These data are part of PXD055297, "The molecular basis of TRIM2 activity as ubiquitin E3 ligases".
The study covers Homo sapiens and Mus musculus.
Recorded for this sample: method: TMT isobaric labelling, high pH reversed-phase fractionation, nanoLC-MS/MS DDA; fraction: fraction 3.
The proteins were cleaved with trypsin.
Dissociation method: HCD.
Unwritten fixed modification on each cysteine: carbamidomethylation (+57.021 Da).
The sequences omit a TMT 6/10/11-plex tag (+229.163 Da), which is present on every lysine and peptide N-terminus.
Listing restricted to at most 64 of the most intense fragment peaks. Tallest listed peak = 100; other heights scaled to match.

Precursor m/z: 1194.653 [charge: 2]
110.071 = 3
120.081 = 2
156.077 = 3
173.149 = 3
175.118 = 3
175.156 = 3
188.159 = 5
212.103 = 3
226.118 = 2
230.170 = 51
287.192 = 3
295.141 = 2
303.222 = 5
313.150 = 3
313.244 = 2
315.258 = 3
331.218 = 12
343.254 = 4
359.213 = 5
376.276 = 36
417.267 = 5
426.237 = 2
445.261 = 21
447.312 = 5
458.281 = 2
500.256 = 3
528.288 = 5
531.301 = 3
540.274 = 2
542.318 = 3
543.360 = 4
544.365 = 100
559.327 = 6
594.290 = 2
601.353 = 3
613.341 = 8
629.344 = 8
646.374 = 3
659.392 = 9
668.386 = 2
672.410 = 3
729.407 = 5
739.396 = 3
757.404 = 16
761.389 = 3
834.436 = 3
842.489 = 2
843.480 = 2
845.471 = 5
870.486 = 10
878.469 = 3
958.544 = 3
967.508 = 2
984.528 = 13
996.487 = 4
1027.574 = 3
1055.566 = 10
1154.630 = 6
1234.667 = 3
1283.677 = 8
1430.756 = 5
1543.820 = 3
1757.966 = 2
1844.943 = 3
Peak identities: 544.365 y3, 230.170 whole tag, 376.276 y1, 445.261 b2, 757.404 b5, 984.528 b7, 331.218 b1, 870.486 b6, 1055.566 b8, 659.392 y4, 1283.677 b10, 629.344 b4, 1154.630 b9, 729.407 a5, 447.312 y2, 417.267 a2, 303.222 a1, 1430.756 b11, 845.471 y5, 739.396 b5-H2O, 1234.667 y8, 601.353 a4, 542.318 b3, 1027.574 a8, 1543.820 b12, 313.150 internal PSQ, 212.103 internal NP, 1844.943 b14, 120.081 imm F, 295.141 internal PSQ-H2O, 842.489 a6, 540.274 internal PSQLN, 967.508 b7-NH3, 426.237 internal PSQL
Proposed peptide: TNPSQLNAVEFLWDPAK
Estimated confidence: very strong, 99%
PTMs: only the fixed ones
Molecular formula: C104[13C]8H172N24[15N]2O31
Calculated monoisotopic mass: 2387.2891 Da
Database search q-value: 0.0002
Neutral mass: 2387.291 Da
Residues the ladder does not order: none